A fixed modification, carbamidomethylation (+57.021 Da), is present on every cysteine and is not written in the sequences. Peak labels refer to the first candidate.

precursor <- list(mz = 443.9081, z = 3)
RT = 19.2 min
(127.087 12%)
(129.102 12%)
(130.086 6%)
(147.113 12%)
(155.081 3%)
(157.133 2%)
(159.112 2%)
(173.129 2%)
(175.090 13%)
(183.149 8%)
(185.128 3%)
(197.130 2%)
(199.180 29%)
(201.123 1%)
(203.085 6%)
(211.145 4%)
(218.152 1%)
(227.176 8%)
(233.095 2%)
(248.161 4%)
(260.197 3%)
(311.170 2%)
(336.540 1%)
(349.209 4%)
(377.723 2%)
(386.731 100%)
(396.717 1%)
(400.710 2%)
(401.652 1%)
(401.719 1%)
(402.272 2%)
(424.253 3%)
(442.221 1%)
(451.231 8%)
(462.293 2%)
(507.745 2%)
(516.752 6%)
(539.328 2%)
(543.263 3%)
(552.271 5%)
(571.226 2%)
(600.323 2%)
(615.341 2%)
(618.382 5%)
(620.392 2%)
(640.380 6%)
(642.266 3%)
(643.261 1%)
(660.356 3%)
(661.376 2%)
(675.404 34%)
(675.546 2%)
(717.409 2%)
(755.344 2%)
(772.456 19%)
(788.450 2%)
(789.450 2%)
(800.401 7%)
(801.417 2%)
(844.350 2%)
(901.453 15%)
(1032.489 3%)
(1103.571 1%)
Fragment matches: y1 +K at 147.113, y2 +L at 260.197, y4 +AA at 402.272, y5 +H at 539.328, y6 +T at 640.380, y7 +C at 800.401, y7++ at 400.710, y8 +T at 901.453, y8++ at 451.231, y9 +M at 1032.489, y9++ at 516.752, y10++ +A at 552.271, b2 +II at 227.176, y1-H2O at 129.102, y1-NH3 at 130.086, y8-H2O++ at 442.221, y9-H2O++ at 507.745, y10-H2O++ at 543.263, a2 at 199.180
What it could be:
1) IIAMTCTHAALK - high, 90%
Elemental formula: C57H100N16O16S2
Calculated mass: 1328.6945 Da
Precursor mass error: +6.0 ppm
Share of listed intensity explained: 33%
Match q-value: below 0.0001
Protein match: RNA helicase aquarius (AQR, O60306)
Protein positions: 1034-1045
Species: Homo sapiens

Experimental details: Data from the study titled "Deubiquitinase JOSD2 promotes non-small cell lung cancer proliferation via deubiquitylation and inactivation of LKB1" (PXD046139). Species of origin: Homo sapiens. Digestion of the proteins employed trypsin. MS instrument: Q Exactive Plus | fragmentation: HCD.